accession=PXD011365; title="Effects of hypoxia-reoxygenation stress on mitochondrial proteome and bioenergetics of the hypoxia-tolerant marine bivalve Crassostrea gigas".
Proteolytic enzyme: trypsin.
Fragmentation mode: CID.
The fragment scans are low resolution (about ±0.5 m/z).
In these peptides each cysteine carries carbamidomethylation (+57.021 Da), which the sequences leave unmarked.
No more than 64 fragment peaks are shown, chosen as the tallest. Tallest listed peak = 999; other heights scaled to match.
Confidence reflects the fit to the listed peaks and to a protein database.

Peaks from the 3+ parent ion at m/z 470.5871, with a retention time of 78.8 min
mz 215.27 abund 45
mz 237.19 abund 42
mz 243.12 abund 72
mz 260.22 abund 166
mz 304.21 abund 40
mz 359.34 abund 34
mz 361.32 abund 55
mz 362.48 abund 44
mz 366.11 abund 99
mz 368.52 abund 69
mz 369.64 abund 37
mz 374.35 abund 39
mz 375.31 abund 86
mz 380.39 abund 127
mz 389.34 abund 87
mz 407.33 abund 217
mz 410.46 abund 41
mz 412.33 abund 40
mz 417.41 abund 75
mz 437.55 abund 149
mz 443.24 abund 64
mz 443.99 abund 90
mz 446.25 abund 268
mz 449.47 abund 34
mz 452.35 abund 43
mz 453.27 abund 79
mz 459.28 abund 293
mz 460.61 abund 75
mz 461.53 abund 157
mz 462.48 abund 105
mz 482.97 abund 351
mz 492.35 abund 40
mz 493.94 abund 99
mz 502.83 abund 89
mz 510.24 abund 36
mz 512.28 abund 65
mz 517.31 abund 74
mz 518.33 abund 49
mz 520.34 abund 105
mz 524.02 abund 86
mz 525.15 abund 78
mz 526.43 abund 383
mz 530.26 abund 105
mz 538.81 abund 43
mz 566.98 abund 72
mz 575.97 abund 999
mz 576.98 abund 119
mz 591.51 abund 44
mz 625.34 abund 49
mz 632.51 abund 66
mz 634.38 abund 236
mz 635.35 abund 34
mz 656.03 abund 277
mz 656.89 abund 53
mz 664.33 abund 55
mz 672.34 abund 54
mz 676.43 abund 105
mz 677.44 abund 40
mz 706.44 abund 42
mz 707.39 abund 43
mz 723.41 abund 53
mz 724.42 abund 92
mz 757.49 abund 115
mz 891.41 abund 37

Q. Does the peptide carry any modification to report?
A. None.

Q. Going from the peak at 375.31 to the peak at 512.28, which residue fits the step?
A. A gap of 136.97 fits histidine (H), residue mass 137.06.

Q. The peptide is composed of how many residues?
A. 12 residues long.

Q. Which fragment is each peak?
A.
575.97  y10++
526.43  y9++
482.97  y8++
656.03  y11++
446.25  b4
260.22  b2
375.31  y3
632.51  b11++
512.28  y4
672.34  b6
625.34  y5
359.34  b3

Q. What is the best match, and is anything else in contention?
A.
* VCVSPEILHIDK (prob. 0.99)

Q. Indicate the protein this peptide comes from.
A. ZP domain-containing protein (A0A8W8M1E1), residues 97 to 108.